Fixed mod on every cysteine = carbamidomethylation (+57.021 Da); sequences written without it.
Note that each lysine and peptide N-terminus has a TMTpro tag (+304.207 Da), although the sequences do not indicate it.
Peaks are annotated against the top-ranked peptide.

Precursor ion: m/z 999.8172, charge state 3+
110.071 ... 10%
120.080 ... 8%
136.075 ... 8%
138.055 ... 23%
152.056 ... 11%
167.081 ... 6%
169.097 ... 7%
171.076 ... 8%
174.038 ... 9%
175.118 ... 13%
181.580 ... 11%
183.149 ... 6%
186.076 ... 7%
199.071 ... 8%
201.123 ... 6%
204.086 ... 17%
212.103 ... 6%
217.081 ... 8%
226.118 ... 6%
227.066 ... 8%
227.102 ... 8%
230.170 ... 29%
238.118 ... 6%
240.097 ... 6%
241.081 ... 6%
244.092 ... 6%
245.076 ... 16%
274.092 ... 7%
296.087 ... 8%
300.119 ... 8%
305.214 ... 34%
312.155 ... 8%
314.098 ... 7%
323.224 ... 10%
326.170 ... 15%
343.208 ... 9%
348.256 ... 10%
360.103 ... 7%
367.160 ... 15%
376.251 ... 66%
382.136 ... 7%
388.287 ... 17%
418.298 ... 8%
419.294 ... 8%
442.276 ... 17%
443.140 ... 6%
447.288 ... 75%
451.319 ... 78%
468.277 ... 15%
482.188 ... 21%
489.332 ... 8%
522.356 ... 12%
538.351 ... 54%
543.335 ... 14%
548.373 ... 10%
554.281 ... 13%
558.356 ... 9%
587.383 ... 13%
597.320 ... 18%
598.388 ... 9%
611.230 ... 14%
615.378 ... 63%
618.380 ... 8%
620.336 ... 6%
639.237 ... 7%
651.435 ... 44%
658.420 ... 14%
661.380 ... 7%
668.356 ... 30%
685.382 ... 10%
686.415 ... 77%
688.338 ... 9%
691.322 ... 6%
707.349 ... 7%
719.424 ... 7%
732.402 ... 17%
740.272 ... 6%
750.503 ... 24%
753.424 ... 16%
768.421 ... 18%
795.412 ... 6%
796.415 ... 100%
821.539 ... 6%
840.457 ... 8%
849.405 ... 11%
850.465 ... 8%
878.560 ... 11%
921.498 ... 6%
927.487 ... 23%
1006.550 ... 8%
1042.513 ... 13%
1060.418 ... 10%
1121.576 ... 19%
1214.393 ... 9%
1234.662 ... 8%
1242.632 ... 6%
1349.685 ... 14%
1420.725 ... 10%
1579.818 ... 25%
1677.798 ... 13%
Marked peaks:
| m/z | ion |
|---|---|
| 451.319 | y1+ |
| 538.351 | y2+ |
| 651.435 | y3+ |
| 750.503 | y4+ |
| 821.539 | y5+ |
| 878.560 | y6+ |
| 468.277 | b1+ |
| 597.320 | b2+ |
| 668.356 | b3+ |
| 796.415 | b4+ |
| 1006.550 | b6+ |
| 1121.576 | b7+ |
| 1234.662 | b8+ |
| 1349.685 | b9+ |
| 1420.725 | b10+ |
| 768.421 | a4+ |
| 326.170 | int PLD |
| 554.281 | int PLDLD |
| 136.075 | Imm-Y |
| 305.214 | cleaved tag |
Interpretation: YEAQPLDLDACS(+79.97)QDEGAVISK
Match probability: 99%
Mods: phosphorylation on S12
Monoisotopic mass: 2996.4335 Da
Precursor mass error: -1.3 ppm
Intensity explained: 33%
Bond coverage: 15 of 20
From protein: Transforming acidic coiled-coil-containing protein 1 (Tacc1, Q6Y685)
Neutral mass: 2996.430 Da
Order not shown by the fragments: P5-L6, C11-E15

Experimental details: The sample was taken from Mus musculus. Sample conditions: material: chondrocytes; extract: phosphopeptide enriched (Fe-NTA); fraction: 02. Proteolysis was carried out with trypsin. Data acquired on Orbitrap Fusion Lumos.